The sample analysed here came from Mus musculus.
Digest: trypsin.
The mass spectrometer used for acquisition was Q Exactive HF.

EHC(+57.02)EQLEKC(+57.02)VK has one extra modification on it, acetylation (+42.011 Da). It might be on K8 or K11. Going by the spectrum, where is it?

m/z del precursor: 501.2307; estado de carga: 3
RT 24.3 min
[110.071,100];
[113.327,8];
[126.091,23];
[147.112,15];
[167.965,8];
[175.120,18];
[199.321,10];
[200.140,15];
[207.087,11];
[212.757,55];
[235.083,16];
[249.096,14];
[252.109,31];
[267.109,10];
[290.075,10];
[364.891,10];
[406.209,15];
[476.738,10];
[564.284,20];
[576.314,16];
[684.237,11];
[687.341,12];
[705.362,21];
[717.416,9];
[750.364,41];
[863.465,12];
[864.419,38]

There is a fit between y1+ at 147.112 and y3+ at 406.209 and K8, and none between y1+ at 147.112 and y3+ at 406.209 and K11. The peptide is EHC(+57.02)EQLEK(+42.01)C(+57.02)VK, with the modification on K8.

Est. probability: 99%
Peak identities: imm. H (110.071) | imm. K(ac)-NH3 (126.091) | y1+ (147.112) | b2-H2O+ (249.096) | b2+ (267.109) | y3+ (406.209) | y4+ (576.314) | b5+ (684.237) | y5-H2O+ (687.341) | y5+ (705.362)